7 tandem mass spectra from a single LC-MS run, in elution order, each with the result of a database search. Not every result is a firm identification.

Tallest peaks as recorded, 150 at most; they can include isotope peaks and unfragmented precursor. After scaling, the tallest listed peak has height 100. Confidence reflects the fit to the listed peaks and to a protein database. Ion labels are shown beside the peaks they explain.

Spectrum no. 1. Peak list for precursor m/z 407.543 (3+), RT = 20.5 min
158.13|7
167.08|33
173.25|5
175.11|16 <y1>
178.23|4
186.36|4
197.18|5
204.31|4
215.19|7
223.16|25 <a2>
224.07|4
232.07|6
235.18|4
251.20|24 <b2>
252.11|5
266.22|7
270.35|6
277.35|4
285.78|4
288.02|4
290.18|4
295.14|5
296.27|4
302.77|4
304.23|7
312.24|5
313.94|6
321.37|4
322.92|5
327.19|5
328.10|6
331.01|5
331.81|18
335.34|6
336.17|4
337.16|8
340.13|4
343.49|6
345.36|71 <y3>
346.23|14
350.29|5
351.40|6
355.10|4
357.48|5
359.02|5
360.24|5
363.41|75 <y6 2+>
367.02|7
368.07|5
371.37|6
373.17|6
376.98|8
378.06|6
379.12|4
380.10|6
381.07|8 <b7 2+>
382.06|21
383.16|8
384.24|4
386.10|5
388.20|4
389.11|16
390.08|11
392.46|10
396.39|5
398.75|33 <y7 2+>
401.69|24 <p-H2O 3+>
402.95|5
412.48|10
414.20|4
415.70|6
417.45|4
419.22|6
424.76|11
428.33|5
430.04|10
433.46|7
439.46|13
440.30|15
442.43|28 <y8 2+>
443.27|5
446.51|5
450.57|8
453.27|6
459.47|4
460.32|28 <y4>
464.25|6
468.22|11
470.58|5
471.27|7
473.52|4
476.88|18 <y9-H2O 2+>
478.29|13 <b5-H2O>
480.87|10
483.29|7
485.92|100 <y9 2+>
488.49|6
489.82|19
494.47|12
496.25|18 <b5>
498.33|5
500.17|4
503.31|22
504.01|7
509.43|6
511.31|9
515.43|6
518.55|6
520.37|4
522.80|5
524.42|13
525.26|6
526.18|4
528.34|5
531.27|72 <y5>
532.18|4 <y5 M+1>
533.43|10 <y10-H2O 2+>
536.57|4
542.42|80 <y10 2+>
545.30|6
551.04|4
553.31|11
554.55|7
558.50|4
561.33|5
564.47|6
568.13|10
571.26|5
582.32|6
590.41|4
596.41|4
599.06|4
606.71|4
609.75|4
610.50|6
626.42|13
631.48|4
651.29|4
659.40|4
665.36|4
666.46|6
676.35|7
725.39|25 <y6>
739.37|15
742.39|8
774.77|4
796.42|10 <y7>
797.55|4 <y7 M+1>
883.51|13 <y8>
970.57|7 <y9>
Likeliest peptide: HLSSAH[+57.0215]ADLGR
P(correct): 0.90
Cleavages seen: 9 of 10; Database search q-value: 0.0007; Measured neutral mass: 1219.607 Da; Residues whose order the peaks leave open: L9-G10

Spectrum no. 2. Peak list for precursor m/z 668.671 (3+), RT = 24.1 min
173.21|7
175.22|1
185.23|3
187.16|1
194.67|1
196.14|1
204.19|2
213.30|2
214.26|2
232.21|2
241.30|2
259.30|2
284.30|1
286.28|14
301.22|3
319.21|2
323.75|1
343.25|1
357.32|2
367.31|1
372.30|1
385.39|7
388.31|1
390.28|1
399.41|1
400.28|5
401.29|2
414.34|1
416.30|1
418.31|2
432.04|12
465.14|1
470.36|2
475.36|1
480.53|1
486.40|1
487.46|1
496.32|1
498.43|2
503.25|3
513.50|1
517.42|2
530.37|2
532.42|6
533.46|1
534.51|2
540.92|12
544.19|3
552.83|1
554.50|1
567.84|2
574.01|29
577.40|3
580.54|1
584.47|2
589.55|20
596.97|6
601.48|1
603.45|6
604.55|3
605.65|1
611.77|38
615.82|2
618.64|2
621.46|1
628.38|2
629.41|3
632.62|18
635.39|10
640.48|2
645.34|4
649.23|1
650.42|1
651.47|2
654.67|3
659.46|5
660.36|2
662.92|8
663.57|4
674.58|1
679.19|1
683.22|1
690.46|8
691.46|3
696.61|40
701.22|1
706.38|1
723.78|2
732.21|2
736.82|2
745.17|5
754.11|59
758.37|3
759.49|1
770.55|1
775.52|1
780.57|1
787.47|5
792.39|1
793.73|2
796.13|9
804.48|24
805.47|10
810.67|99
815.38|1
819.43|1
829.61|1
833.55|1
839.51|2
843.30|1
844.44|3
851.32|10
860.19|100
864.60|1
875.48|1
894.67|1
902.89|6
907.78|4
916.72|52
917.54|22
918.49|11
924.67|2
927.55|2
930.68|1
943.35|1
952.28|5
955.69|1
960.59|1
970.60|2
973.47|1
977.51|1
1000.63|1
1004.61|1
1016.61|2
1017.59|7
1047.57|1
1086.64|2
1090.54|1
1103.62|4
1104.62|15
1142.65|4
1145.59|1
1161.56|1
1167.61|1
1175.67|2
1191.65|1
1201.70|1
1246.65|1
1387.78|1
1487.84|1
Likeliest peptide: unassigned
Measured neutral mass: 2002.991 Da

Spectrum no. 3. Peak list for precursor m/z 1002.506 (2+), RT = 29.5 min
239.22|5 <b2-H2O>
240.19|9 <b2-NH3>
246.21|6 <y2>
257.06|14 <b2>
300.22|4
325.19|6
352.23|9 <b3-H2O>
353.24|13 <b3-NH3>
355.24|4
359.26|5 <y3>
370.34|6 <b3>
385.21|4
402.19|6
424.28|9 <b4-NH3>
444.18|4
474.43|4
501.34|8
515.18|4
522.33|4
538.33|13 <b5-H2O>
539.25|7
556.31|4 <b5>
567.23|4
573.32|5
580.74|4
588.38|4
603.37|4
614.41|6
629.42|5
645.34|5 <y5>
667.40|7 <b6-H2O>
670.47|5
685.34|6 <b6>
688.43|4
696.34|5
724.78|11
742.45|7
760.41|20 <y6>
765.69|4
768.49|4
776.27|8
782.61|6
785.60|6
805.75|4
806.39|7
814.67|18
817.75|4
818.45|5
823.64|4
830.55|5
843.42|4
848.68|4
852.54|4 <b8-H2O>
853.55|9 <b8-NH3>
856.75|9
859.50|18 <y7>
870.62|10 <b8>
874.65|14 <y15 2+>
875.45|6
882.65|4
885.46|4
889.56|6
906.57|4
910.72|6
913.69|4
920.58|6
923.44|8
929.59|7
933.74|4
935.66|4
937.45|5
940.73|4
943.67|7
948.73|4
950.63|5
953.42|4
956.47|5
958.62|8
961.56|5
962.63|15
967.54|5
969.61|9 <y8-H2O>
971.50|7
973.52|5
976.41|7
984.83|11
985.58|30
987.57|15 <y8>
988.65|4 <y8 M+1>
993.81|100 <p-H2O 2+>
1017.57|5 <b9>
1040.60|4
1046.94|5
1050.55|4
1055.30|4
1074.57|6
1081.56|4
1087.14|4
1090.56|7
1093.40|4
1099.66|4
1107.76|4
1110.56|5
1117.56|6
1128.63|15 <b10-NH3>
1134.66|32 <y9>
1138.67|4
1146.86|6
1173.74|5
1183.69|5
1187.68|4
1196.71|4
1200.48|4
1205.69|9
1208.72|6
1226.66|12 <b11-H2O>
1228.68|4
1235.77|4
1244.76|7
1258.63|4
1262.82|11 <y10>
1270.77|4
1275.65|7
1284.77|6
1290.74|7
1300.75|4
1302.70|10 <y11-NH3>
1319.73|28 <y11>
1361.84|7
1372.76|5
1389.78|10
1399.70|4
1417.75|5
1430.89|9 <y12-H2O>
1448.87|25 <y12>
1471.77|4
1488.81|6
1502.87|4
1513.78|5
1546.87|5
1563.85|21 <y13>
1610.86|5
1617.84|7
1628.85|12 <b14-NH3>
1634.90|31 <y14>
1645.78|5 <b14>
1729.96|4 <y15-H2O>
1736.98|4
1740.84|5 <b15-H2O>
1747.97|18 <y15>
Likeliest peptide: QQIADEGKFQVDND[+57.0215]LVK
P(correct): 0.65
Not ruled out: QQIADEGKFQVD[+57.0215]NDLVK (0.05)
These differ only in where the modification sits.
Measured neutral mass: 2002.997 Da

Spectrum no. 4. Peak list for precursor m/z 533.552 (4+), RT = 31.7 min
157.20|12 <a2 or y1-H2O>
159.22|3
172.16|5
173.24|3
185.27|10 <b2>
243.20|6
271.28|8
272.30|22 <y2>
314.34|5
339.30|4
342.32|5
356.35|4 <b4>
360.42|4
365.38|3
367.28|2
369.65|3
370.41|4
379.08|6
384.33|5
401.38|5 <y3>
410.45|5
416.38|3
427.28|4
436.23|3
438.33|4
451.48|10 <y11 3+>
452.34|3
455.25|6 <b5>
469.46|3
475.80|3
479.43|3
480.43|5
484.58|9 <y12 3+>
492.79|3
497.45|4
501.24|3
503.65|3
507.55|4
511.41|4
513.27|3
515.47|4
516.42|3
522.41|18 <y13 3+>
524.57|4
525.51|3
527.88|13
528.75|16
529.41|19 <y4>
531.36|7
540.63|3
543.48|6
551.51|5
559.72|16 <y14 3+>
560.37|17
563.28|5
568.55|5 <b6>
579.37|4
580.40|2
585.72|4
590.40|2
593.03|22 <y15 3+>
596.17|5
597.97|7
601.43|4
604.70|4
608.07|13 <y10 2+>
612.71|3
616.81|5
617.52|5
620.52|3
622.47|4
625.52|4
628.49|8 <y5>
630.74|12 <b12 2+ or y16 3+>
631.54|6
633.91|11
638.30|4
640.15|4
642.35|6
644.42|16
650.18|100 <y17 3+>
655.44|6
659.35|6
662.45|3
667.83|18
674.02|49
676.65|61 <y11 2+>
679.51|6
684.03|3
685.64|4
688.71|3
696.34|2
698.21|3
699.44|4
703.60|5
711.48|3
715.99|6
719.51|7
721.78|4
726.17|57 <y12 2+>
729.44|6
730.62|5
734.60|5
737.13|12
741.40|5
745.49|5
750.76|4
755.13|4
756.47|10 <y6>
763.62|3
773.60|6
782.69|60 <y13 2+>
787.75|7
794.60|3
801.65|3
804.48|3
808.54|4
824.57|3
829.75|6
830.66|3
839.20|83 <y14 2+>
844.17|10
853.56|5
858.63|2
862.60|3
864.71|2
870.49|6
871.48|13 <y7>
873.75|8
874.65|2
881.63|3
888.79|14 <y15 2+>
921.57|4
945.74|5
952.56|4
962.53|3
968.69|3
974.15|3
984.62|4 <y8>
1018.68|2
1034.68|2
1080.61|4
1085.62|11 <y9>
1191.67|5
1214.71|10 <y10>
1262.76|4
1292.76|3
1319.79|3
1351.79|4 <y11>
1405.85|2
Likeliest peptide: LAGNVLLVHETIN[+0.9840]QVKEPR
P(correct): 0.90
Not ruled out: LAGNVLLVHETINQ[+0.9840]VKEPR (0.05)
These differ only in where the modification sits.
Cleavages seen: 15 of 18; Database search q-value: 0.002; Measured neutral mass: 2130.179 Da; Residues whose order the peaks leave open: L1-A2, G3-N4, P18-R19

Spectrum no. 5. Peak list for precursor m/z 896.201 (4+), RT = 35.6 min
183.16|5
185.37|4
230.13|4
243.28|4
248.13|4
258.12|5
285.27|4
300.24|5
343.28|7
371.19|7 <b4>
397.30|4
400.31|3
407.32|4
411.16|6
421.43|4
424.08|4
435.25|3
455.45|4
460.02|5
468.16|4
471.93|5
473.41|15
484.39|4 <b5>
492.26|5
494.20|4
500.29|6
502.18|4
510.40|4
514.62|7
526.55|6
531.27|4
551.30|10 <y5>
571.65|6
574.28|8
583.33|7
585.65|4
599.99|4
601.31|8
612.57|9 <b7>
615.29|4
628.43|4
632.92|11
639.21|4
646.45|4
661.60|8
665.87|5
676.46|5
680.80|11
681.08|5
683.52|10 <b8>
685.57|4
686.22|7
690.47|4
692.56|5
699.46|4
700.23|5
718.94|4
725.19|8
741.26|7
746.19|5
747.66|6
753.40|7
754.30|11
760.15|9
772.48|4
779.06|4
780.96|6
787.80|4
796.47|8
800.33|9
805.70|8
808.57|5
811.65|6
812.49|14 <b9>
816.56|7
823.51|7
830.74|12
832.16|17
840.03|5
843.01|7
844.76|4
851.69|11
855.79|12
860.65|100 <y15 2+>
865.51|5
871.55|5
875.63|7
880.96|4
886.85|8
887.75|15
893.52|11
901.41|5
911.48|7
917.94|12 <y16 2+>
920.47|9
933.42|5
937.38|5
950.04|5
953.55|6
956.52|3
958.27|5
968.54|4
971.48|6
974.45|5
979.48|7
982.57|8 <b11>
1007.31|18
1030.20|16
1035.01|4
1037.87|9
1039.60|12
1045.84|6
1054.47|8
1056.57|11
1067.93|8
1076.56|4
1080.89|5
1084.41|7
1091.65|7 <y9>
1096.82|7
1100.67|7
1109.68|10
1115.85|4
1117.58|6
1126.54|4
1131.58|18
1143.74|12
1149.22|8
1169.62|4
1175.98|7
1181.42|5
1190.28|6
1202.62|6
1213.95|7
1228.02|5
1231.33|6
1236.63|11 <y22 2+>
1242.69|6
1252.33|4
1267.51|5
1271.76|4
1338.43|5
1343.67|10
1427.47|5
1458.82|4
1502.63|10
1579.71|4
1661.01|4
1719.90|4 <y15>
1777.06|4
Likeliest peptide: ALGEIGAAEAVQPLADQLDPEGDTED[+57.0215]LVRPHAAR
P(correct): 0.15
Not ruled out: ALGEIGAAEAVQPLADQLDPEGD[+57.0215]TEDLVRPHAAR (0.10)
These differ only in where the modification sits.
Measured neutral mass: 3580.775 Da

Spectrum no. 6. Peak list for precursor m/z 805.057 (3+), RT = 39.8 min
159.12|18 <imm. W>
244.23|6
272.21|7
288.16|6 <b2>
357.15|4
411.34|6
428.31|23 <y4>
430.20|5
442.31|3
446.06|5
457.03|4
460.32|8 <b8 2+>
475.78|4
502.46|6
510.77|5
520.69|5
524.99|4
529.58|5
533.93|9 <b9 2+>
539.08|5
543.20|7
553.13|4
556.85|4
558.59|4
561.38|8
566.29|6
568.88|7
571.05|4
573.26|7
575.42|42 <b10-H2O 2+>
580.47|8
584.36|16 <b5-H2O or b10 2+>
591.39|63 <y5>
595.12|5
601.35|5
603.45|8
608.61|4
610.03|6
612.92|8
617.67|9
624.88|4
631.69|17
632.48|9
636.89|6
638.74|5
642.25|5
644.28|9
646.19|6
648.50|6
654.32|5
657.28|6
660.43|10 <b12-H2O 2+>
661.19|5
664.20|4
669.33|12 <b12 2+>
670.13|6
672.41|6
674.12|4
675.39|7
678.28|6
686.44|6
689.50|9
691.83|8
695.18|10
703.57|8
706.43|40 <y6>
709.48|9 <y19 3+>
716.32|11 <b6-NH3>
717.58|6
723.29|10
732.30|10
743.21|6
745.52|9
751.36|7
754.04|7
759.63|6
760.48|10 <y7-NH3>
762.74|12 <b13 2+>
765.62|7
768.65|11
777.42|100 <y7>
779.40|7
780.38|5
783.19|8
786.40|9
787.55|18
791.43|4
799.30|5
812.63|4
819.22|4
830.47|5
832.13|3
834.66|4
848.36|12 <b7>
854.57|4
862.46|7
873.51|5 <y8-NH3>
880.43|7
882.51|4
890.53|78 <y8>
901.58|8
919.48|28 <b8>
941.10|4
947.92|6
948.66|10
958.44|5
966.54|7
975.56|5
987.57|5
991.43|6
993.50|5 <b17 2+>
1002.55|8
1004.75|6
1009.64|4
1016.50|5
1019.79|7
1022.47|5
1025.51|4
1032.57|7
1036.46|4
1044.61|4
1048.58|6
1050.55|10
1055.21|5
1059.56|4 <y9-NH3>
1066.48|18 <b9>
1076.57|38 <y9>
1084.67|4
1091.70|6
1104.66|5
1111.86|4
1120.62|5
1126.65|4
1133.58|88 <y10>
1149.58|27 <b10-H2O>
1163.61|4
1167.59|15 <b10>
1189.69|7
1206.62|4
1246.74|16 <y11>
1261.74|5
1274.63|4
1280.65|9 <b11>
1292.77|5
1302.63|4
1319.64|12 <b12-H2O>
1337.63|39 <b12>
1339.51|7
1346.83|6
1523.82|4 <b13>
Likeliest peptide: TE[+57.0215]KGEMDAFTLGWIADYPGVR
P(correct): 0.35
Not ruled out: [+57.0215]-TEKGEMDAFTLGWIADYPGVR (0.10); TEKGEM[+57.0215]DAFTLGWIADYPGVR (0.05); TEKGE[+57.0215]MDAFTLGWIADYPGVR (0.05)
These differ only in where the modification sits.
Measured neutral mass: 2412.149 Da

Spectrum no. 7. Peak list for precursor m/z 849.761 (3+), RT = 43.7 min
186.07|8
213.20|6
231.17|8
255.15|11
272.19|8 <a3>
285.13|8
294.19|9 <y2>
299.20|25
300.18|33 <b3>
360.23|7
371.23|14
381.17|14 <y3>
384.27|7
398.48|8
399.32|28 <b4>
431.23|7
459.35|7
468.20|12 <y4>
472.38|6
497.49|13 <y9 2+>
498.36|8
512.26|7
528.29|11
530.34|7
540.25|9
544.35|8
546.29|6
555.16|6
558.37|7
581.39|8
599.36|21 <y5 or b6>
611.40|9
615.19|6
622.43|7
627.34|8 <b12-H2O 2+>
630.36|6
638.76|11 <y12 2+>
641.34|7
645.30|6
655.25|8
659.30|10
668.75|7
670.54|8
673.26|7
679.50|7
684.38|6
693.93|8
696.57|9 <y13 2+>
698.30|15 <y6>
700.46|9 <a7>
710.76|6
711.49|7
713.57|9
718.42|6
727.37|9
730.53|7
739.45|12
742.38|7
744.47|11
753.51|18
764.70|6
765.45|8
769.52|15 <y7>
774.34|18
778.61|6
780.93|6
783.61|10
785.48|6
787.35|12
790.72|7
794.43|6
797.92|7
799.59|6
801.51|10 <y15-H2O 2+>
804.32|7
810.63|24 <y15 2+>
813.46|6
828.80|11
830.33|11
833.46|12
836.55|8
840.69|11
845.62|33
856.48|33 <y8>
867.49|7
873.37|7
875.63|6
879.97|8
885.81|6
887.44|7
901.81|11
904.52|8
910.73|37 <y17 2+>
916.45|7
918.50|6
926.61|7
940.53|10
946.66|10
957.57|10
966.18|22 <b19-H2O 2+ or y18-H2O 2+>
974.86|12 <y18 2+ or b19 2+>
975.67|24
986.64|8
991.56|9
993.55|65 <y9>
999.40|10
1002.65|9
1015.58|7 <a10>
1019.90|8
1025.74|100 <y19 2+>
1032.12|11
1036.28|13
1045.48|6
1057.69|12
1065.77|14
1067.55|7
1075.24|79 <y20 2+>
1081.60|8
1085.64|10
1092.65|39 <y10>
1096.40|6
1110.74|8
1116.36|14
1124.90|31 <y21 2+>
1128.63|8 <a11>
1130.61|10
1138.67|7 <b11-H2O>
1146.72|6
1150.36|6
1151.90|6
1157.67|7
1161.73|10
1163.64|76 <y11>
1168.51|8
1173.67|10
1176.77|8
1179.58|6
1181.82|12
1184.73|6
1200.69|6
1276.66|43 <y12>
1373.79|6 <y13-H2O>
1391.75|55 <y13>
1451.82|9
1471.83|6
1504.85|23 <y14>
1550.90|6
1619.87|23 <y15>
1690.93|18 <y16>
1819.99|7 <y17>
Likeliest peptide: N[+0.9840]AIVVTEEADLDIAVHSAVMSSFK
P(correct): 0.35
Measured neutral mass: 2546.261 Da

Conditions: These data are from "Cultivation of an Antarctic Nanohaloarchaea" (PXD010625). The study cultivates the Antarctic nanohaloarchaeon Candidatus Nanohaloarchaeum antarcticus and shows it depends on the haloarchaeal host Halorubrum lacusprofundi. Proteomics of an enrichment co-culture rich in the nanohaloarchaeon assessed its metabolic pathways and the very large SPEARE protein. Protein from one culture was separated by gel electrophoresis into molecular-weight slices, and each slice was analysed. Experimental condition: run type: fraction series; organism: Candidatus Nanohaloarchaeum antarcticus with Halorubrum lacusprofundi (enrichment co-culture); material: cells (whole cell protein extract); extract: SDS-PAGE gel slice, in-gel trypsin digest; fraction: gel slice 52-95 kDa. Protein digestion was performed with trypsin. Mass spectrometer: Orbitrap Fusion Lumos. Fragment tolerance: 0.5 m/z.